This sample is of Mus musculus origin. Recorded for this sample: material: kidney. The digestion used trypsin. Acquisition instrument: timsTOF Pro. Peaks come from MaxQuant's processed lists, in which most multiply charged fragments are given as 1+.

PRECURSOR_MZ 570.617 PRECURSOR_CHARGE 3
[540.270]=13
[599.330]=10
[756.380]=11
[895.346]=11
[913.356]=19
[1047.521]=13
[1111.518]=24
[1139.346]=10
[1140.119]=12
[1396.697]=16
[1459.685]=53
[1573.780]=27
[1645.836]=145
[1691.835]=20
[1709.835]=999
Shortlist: {"HLGYKPEEYK[hydroxyisobutyryl]M[Oxidation]GR": "40%"}
What each peak is: 599.330 = b5, 756.380 = y5, 1111.518 = y8, 1459.685 = y11, 1709.835 = parent